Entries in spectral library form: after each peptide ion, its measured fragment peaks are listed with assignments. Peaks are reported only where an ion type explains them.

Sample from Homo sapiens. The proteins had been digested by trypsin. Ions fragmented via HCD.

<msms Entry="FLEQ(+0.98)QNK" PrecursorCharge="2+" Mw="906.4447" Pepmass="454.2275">
<m_z>120.080 129.102 130.086 147.112 215.138 233.164 243.107 243.131 244.128 258.107 261.156 369.139 371.201 372.185 387.150 389.211 390.208 500.243 518.255 629.286 647.297 760.381</m_z>
<relInt>100 13 1 4 4 81 3 2 4 3 26 7 6 11 1 5 3 8 12 21 51 15</relInt>
<ann>"F immonium" "y1-H2O" "y1-NH3" "y1" "internal LE-CO" "a2" "internal QN" "internal LE" "y2-NH3" "internal Q(+0.98)Q" "b2" "internal EQ(+0.98)Q-H2O" "y3-H2O" "b3-H2O" "internal EQ(+0.98)Q" "y3" "b3" "y4-H2O" "y4" "b5-H2O" "b5" "y6"</ann>
</msms>
Probability correct: 0.95

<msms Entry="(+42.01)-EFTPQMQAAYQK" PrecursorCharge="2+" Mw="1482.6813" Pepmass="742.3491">
<m_z>101.071 120.081 129.103 136.076 147.112 226.119 258.146 291.134 301.118 319.129 420.177 438.237 485.219 509.272 524.256 532.764 580.311 583.284 627.292 708.368 733.349 839.407 967.473 1064.519 1165.574</m_z>
<relInt>7 21 7 9 12 18 7 53 13 41 12 8 9 9 7 57 12 12 10 10 9 22 10 100 20</relInt>
<ann>"Q immonium" "F immonium" "y1-H2O" "Y immonium" "y1" "internal PQ" "y2-NH3" "a2" "b2-H2O" "b2" "b3" "y3" "internal PQMQ" "y4" "y9-NH3(2+)" "y9(2+)" "y5" "y10(2+)" "internal PQMQAA" "y6" "precursor-H2O(2+)" "y7" "y8" "y9" "y10"</ann>
</msms>
Probability correct: 0.99

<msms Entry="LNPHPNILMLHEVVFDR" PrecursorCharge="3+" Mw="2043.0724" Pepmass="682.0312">
<m_z>110.072 120.081 175.119 200.139 207.124 212.102 228.134 235.119 290.148 325.186 437.217 451.232 536.283 635.349 764.392 791.921 901.457 908.982 1014.546 1145.574 1582.844</m_z>
<relInt>36 4 39 4 10 36 23 100 5 31 6 23 12 33 43 67 40 6 20 25 8</relInt>
<ann>"H immonium" "F immonium" "y1" "a2" "internal PH-CO" "internal NP" "b2" "internal PH" "y2" "b3" "y3" "y7(2+)" "y4" "y5" "y6" "y13(2+)" "y7" "y15(2+)" "y8" "y9" "y13"</ann>
</msms>
Probability correct: 0.99

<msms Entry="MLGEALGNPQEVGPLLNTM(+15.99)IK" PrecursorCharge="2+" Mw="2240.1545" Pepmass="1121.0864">
<m_z>245.131 258.109 339.166 355.162 357.175 371.194 431.196 454.227 474.236 502.234 508.278 587.323 615.319 622.322 672.334 728.397 735.410 769.356 786.384 938.566 945.538 1002.567 1101.640 1230.675 1375.658 1391.787 1455.789 1456.791 1569.856 1626.870</m_z>
<relInt>13 23 27 18 25 20 12 13 11 28 17 14 17 32 12 21 20 39 30 26 26 98 27 15 17 32 92 100 12 26</relInt>
<ann>"b2" "internal GEA" "internal QEV-H2O" "internal PQE" "internal QEV" "internal LGEA" "b4" "internal PQEV" "a5" "b5" "y4" "a6" "b6" "y5" "b7" "y13(2+)" "y6" "b8-NH3" "b8" "y9-CH4SO" "y8" "y9" "y10" "y11" "b14-H2O" "y13-CH4SO" "y13" "y13 isotope" "y14" "y15"</ann>
</msms>
Probability correct: 0.99